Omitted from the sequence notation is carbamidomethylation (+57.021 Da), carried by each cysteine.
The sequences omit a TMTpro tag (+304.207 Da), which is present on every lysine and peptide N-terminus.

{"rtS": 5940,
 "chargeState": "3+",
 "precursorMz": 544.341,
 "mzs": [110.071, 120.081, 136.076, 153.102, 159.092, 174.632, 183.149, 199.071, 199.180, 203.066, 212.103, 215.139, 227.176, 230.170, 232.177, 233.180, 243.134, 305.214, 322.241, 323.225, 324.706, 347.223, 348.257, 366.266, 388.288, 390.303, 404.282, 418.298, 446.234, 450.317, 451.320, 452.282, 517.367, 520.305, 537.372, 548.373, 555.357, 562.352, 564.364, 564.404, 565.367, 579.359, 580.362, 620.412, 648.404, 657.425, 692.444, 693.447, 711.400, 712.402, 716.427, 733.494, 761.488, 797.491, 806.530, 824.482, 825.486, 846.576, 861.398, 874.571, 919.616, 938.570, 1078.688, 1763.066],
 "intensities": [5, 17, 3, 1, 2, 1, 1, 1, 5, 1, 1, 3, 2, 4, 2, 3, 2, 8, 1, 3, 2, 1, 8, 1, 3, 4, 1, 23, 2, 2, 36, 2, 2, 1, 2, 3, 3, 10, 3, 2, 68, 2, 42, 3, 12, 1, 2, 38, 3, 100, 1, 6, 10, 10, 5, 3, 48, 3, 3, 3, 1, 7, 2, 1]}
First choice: LFM(ox)LLLEK, 0.99
Mods: oxidation on M3 | Monoisotopic mass: 1630.0025 Da | Cleavages seen: 7 of 7 | Order not shown by the fragments: none
Fragment assignments: 712.40 = b3; 565.37 = b2; 825.49 = b4; 580.36 = y2; 693.45 = y3; 451.32 = y1; 418.30 = b1; 120.08 = immonium F; 648.40 = b3-CH4SO; 761.49 = b4-CH4SO; 562.35 = y2-H2O; 797.49 = a4; 305.21 = whole tag; 938.57 = b5; 806.53 = y4; 199.18 = internal LL-CO; 390.30 = a1; 215.14 = internal LE-CO; 874.57 = b5-CH4SO; 243.13 = internal LE; 227.18 = internal LL; 537.37 = a2; 919.62 = y5; 347.22 = y3++

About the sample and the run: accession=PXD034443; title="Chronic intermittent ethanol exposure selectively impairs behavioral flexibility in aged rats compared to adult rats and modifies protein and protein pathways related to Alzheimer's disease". Taxonomy: Rattus norvegicus. Sample details: material: hippocampus; time: aged (70 weeks old at start); tmt mix: ethanol gavage and water gavage rats; fraction: 2. Enzyme: trypsin. Which instrument? Q Exactive HF.